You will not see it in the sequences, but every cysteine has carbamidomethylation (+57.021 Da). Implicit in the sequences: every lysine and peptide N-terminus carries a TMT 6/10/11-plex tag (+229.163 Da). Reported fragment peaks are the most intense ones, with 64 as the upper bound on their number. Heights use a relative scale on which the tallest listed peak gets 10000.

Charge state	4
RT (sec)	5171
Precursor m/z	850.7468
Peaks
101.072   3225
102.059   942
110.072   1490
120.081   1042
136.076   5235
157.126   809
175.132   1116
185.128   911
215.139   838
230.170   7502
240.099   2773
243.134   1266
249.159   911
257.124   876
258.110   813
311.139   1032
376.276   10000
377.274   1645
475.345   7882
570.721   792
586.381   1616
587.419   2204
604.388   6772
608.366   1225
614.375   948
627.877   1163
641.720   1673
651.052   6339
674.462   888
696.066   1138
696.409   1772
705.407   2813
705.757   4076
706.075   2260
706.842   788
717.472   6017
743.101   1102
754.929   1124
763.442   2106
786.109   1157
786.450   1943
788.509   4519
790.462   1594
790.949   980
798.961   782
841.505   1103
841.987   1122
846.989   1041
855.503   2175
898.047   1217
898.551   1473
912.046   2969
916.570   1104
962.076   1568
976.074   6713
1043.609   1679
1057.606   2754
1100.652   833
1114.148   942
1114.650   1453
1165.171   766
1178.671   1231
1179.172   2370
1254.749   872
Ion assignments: imm(Q) = 101.072 | imm(Y) = 136.076 | internal-AL = 185.128 | internal-LE-CO = 215.139 | tag ion = 230.170 | internal-EQ-H2O = 240.099 | internal-LE = 243.134 | internal-QQ = 257.124 | internal-EQ = 258.110 | y1 = 376.276 | y2 = 475.345 | y3-H2O = 586.381 | y3 = 604.388 | b13+++ = 608.366 | b8++ = 627.877 | b14+++ = 651.052 | b2 = 674.462 | b15+++ = 705.407 | y4 = 717.472 | b16+++ = 743.101 | b10-NH3++ = 754.929 | b10++ = 763.442 | b17+++ = 786.109 | b17+++ 13C = 786.450 | y5 = 788.509 | b11++ = 798.961 | b12-NH3++ = 846.989 | b12++ = 855.503 | y6-H2O = 898.551 | b13++ = 912.046 | y6 = 916.570 | b14++ = 976.074 | b15++ = 1057.606 | b16++ = 1114.148 | b16++ 13C = 1114.650 | b17++ = 1178.671 | b17++ 13C = 1179.172 | b8 = 1254.749
ID: KSPTGPLDRDALLQYLEQQALEVK (0.99)
Modified residues: only the fixed ones
Calculated mass: 3398.9382 Da
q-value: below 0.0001
Observed mass: 3398.958 Da
Order not fixed by the main ion series: K1-S2, P3-D8, R9-D10

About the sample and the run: Source organism: Mus musculus. Sample details: material: skeletal muscle. Digestion protease: trypsin. The mass spectrometer used for acquisition was Q Exactive HF.